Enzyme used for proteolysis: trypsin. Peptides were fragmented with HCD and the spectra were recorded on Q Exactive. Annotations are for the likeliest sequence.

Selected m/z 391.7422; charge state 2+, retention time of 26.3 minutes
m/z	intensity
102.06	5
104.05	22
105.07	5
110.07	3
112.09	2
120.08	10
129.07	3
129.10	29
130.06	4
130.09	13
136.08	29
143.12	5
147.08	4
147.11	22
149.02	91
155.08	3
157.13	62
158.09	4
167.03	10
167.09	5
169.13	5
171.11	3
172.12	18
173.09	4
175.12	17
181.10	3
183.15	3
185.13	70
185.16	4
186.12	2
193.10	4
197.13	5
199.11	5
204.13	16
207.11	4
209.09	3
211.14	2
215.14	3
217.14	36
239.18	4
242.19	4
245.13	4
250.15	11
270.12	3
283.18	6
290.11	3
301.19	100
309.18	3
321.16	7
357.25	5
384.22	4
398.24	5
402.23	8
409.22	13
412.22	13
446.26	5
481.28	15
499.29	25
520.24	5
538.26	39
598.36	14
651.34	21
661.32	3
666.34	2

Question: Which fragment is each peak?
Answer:
y1: 147.11
y2: 204.13
y3: 301.19
y4: 402.23
y5: 499.29
y5++: 250.15
y6: 598.36
b2: 185.13
y1-H2O: 129.10
y1-NH3: 130.09
y2-H2O: 186.12
y3-H2O: 283.18
y4-H2O: 384.22
y5-H2O: 481.28
a2: 157.13
PG internal: 155.08
VP-CO internal: 169.13
PT-CO internal: 171.11
PT-H2O internal: 181.10
VP internal: 197.13
PT internal: 199.11

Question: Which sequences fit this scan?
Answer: ALVPTPGK [almost certain]